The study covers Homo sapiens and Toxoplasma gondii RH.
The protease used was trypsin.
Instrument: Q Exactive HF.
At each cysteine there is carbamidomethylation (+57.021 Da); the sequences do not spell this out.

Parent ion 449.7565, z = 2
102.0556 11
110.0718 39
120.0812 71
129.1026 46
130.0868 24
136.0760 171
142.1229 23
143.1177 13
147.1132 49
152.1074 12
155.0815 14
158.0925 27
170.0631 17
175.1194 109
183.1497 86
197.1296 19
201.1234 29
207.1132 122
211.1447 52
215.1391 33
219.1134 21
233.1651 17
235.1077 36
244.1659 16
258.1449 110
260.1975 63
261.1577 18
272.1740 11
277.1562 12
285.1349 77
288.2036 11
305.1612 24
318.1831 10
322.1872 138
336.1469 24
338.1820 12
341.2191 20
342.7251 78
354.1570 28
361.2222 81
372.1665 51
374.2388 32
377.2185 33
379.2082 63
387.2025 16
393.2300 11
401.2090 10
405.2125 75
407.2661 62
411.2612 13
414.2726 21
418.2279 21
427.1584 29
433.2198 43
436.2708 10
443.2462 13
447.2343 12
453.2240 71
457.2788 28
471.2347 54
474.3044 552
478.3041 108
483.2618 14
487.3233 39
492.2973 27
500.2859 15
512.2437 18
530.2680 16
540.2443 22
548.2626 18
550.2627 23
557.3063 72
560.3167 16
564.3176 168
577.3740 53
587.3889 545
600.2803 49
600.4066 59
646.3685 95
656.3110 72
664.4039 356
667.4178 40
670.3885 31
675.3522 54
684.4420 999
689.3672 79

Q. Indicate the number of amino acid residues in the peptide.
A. It has 8 residues.

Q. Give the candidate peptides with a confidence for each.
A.
- AYSVAFLK (prob. 99%)

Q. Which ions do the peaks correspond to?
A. 120.08 -> imm(F), 129.10 -> y1-H2O, 130.09 -> y1-NH3, 136.08 -> imm(Y), 147.11 -> y1, 207.11 -> a2, 235.11 -> b2, 260.20 -> y2, 407.27 -> y3, 478.30 -> y4, 577.37 -> y5, 664.40 -> y6

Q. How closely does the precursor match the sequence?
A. Computed m/z 449.7553, giving +2.7 ppm error.

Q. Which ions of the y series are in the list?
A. y1, y2, y3, y4, y5 and y6.

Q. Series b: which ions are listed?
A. b2.

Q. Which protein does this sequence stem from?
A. Dynein heavy chain, cytoplasmic (TGVEG_294550, A0A125YWN6, Toxoplasma gondii), residues 109 to 116 (shared; other genes: 1).